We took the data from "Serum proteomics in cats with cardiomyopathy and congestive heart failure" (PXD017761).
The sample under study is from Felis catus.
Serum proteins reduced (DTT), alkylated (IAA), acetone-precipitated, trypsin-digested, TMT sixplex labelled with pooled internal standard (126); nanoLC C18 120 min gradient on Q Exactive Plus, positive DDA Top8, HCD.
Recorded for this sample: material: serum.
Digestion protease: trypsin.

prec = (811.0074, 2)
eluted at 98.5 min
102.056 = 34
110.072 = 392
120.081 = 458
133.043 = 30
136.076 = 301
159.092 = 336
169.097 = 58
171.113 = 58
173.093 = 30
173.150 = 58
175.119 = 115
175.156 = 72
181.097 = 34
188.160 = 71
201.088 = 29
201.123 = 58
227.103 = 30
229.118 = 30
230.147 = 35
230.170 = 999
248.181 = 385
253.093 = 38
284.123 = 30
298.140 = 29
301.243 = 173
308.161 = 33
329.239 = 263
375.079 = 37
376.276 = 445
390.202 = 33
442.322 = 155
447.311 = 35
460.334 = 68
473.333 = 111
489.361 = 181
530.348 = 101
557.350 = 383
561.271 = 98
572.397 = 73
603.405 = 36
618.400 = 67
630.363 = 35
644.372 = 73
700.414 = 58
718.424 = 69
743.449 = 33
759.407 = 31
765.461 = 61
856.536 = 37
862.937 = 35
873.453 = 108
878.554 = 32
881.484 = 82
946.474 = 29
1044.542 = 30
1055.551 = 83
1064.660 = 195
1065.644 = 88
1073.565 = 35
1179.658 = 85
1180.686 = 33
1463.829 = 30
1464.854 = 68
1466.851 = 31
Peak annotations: 376.276 = y1, 489.361 = y2, 618.400 = y3, 765.461 = y4, 878.554 = y5, 1064.660 = y7, 329.239 = b1, 442.322 = b2, 557.350 = b3, 743.449 = b5, 856.536 = b6, 301.243 = a1, 390.202 = LFE internal, 102.056 = imm E, 120.081 = imm F, 230.170 = whole tag
Match: [TMT6plex]-VLN[Deamidated]SVLFELK[TMT6plex]
How sure: 0.99
Modifications: a TMT 6/10/11-plex tag on the N-terminus, deamidation on N3 and a TMT 6/10/11-plex tag on K10
Elemental formula: C71[13C]8H131N13[15N]2O20
Mass error: +6.1 ppm
Protein: Angiotensinogen (AGT, A0ABI7XUA2)
Protein positions: 416-425
Organism: Felis catus
Neutral mass: 1620.000 Da